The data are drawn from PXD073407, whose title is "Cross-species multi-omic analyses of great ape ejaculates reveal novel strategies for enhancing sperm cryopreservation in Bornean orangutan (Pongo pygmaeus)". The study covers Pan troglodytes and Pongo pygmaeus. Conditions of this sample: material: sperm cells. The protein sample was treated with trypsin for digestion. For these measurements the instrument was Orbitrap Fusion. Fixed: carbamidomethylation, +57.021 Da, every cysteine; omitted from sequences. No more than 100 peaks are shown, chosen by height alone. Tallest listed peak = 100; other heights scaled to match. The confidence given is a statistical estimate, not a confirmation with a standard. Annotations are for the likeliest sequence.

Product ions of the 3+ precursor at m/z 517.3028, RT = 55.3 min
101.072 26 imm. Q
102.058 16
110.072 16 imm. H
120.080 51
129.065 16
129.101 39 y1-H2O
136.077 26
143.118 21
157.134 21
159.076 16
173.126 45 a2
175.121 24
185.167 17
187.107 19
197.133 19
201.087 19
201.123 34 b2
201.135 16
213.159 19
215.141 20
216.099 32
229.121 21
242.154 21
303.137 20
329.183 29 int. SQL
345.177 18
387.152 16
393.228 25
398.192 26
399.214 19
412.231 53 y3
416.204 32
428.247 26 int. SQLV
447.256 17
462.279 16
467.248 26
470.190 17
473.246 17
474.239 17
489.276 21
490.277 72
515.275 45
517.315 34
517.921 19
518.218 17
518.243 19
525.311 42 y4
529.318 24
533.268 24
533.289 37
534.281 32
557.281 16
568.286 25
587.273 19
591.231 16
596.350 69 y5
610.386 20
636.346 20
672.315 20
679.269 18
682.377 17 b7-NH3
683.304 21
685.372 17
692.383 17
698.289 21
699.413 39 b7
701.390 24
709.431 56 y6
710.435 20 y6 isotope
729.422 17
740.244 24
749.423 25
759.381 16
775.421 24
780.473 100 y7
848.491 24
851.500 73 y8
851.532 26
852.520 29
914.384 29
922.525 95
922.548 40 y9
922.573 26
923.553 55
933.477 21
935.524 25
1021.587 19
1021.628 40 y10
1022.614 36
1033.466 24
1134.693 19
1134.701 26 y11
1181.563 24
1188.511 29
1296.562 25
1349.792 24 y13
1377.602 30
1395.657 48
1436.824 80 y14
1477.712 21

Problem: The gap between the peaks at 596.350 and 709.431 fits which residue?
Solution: The residue mass of leucine or isoleucine (L/I) is 113.084, which matches the gap of 113.081.

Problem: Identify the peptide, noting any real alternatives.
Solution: ISSQLVAAALALHQK (99%)

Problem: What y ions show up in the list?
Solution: y3, y4, y5, y6, y7, y8, y9, y10, y11, y13 and y14.

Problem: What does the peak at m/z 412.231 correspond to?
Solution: Ion y3 is the peak at m/z 412.231: the last 3 residues (HQK), charge 1+.